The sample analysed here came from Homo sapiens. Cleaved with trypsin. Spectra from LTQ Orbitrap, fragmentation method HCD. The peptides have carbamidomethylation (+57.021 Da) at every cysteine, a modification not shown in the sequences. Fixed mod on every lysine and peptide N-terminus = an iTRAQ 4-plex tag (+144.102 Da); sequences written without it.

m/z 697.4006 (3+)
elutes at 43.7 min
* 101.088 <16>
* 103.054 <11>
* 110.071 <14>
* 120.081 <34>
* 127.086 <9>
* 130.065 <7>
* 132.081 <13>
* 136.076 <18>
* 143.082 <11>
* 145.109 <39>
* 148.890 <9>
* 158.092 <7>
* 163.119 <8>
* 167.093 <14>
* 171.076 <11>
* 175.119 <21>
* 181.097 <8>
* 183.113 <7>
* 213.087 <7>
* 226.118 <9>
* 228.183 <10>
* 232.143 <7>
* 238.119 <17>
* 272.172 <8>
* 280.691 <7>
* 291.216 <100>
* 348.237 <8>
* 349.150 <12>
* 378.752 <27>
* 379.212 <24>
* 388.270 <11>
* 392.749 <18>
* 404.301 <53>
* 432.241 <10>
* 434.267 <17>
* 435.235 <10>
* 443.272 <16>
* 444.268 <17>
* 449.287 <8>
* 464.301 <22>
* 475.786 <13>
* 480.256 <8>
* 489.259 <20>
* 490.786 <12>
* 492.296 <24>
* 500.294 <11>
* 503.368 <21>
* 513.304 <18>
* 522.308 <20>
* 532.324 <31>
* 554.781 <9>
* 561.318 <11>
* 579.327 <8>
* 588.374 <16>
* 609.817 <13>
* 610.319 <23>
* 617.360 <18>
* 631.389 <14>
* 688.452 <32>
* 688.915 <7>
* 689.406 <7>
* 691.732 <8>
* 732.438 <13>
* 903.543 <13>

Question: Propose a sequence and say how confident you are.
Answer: NGKPVTTGVSETVFLPR
Estimated probability: 99%

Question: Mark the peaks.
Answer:
120.081,imm F
145.109,whole tag
158.092,y1-NH3
175.119,y1
272.172,y2
392.749,b5^2
434.267,b6-H2O^2
443.272,b6^2
513.304,b8-H2O^2
522.308,b8^2
532.324,y4
588.374,b3
631.389,y5
732.438,y6

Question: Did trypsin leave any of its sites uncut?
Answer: None were missed.